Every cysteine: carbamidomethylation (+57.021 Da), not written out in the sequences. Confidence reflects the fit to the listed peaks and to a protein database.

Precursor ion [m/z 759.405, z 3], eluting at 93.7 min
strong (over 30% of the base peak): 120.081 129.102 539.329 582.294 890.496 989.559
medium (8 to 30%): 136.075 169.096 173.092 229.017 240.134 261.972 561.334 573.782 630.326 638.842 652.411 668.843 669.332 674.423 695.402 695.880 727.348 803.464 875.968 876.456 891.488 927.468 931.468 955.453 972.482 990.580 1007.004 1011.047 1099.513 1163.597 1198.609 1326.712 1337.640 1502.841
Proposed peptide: KEPSIKCVDMVVSELTATIR 90%
PTMs: only the fixed ones
From protein: Isoform 2 of Dynamin-1 (DNM1, Q05193-2)
Protein positions: 421-440
Organism: Homo sapiens
Measured neutral mass: 2275.193 Da
Assigned peaks: {"b3-H2O++": 169.096, "b2-H2O+": 240.134, "y5+": 561.334, "y6+": 674.423, "y7+": 803.464, "y8+": 890.496, "y9+": 989.559}

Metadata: Source organism: Homo sapiens. Sample details: material: frontal cortex; clinical group: Alzheimer's disease. Enzymatic digestion was performed using Lys-N. For these measurements the instrument was Orbitrap Eclipse and fragmentation was done by HCD.